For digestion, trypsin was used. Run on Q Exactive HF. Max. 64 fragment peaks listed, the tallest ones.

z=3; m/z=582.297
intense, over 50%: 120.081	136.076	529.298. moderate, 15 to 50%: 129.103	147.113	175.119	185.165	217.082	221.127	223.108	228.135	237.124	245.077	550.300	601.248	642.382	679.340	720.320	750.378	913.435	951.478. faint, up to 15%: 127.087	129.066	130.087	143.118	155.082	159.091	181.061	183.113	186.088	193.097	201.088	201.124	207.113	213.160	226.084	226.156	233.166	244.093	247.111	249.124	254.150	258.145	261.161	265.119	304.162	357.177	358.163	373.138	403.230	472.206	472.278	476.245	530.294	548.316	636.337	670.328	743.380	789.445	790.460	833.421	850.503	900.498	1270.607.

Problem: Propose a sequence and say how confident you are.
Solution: DELNEINQFLGPVEK (99%)

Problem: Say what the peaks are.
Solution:
120.081 immonium F
129.103 y1-H2O
130.087 y1-NH3
147.113 y1
217.082 a2
245.077 b2
254.150 internal GPV
258.145 y2-H2O
357.177 internal ELN
358.163 b3
472.206 b4
472.278 y4
529.298 y5
601.248 b5
642.382 y6
789.445 y7
Another precursor seems to contribute: TFVQEDIYAEFVER/3 at m/z 582.62, with y1 175.119, b2 249.124, y2 304.162, y3 403.230, y4 550.300, y5 679.340, b6 720.320, y6 750.378